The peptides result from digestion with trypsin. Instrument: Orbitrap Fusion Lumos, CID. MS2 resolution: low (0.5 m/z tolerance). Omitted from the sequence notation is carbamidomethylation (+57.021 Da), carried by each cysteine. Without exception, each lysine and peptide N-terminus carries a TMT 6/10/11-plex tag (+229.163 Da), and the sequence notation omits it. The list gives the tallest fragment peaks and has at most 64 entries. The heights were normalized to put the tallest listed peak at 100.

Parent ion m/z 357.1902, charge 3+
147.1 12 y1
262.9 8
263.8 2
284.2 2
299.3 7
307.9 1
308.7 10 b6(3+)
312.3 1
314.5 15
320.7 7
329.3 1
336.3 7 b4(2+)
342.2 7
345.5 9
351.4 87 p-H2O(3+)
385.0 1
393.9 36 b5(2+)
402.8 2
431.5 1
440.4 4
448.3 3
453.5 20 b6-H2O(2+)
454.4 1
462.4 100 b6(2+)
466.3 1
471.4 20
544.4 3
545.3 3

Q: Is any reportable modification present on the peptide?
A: Negative.

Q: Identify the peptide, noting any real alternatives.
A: RVEGDHQ - 0.90

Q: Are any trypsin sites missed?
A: Yes, 1; the enzyme did not cut after R1.

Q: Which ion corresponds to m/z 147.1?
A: The ion y1 gives the peak at m/z 147.1; it corresponds to the last residue (Q), charge 1+.

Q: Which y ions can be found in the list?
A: y1.

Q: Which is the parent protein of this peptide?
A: Tropomodulin-3 (TMOD3, Q9NYL9), residues 346 to 352.